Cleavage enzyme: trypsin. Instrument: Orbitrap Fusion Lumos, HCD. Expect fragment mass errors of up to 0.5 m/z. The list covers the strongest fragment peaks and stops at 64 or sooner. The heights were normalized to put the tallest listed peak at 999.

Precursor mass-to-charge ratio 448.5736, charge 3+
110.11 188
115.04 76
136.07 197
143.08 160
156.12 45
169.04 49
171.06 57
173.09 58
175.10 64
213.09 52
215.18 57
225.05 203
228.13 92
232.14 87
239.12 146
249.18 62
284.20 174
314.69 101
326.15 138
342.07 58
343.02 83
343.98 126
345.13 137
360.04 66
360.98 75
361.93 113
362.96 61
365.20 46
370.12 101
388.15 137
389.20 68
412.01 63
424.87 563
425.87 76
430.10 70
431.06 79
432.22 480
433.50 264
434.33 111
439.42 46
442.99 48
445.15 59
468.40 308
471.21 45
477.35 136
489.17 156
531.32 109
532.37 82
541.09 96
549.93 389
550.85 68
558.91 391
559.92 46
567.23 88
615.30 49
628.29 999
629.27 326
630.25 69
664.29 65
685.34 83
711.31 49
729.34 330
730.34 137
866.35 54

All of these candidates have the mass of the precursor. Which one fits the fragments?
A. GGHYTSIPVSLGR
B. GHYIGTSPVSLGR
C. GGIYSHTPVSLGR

Candidate C. The counts of b and y ions that match are 10 for A, 10 for B and 17 for C.

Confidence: secure
Marked peaks:
  110.11 immonium H
  115.04 b2
  136.07 immonium Y
  173.09 y3^2
  175.10 y1
  228.13 b3
  232.14 y2
  314.69 y6^2
  345.13 y3
  365.20 y7^2
  424.87 y8-18^2
  432.22 y4
  433.50 y8^2
  468.40 y9-18^2
  477.35 y9^2
  531.32 y5
  549.93 y10-18^2
  558.91 y10^2
  628.29 y6
  629.27 y6 isotope
  711.31 y7-18
  729.34 y7
  730.34 y7 isotope
  866.35 y8